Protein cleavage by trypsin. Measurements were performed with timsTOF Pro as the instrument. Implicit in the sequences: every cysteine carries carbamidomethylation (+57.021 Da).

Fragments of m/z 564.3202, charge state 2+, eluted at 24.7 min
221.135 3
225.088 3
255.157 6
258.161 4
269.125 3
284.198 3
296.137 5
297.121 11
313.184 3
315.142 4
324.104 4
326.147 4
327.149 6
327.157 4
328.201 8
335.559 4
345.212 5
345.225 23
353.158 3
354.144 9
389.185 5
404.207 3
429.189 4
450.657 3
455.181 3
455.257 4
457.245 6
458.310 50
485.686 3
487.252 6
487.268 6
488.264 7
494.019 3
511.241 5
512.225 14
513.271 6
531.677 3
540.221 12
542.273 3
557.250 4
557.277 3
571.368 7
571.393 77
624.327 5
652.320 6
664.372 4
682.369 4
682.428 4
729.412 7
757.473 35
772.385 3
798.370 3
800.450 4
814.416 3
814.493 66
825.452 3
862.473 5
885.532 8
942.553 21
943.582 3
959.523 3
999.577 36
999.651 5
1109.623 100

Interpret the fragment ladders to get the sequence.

Converting the precursor at m/z 564.3202 (2+) to neutral mass gives 1126.626 Da.

Start at 19.018 (water plus a proton) and follow the y series from the C-terminus:
y(n) 345.225: +326.207 = a gap that this step does not resolve
y(n) 458.310: +113.085 = L/I
y(n) 571.393: +113.083 = L/I
y(n) 757.473: +186.080 = W
y(n) 814.493: +57.020 = G
y(n) 885.532: +71.039 = A
y(n) 942.553: +57.021 = G
y(n) 999.577: +57.024 = G
From the last y ion up to MH+: 128.06 = Q

These steps get as far as QGGAGWLL[gap 326.207], leaving the gaps open. L stands for leucine or isoleucine, which have the same mass.

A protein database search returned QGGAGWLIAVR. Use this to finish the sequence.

The gap of 326.207 is AVR, calculated 326.207.
The whole peptide comes to 1126.625 Da, against 1126.626 measured.

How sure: confident, 99%
Peak labels:
ion	m/z
internal IAV	284.198
b4-H2O	296.137
b4-NH3	297.121
y3-NH3	328.201
y3	345.225
b5-H2O	353.158
b5-NH3	354.144
y4	458.310
b6-NH3	540.221
b6	557.250
y5	571.393
b7-H2O	652.320
y6	757.473
y7	814.493
y8	885.532
y9	942.553
y10	999.577